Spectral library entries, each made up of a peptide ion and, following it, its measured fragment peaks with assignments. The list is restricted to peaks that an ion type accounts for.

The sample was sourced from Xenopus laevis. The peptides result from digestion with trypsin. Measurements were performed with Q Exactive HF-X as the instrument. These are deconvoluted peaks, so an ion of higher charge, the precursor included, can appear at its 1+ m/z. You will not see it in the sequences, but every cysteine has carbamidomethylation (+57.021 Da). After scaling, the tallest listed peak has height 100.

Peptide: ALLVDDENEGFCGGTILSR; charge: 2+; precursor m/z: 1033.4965
'133.043': 9 immonium C(cam)
'157.133': 20 a(2)
'175.119': 19 y(1)
'185.128': 69 b(2)
'185.165': 12 int. LV-CO
'213.159': 13 int. LV
'262.150': 27 y(2)
'298.212': 81 b(3)
'328.186': 9 int. LVD
'375.233': 26 y(3)
'397.281': 5 b(4)
'488.316': 11 y(4)
'589.366': 8 y(5)
'646.385': 11 y(6)
'703.407': 22 y(7)
'863.439': 52 y(8)
'1010.506': 21 y(9)
'1067.530': 100 y(10)
'1196.571': 34 y(11)
'1293.599': 5 y(12)-NH3
'1310.609': 41 y(12)
'1422.645': 5 y(13)-NH3
'1439.649': 21 y(13)
'1554.674': 43 y(14)
'1669.703': 91 y(15)
'1768.785': 19 y(16)
Confidence: firm, 99%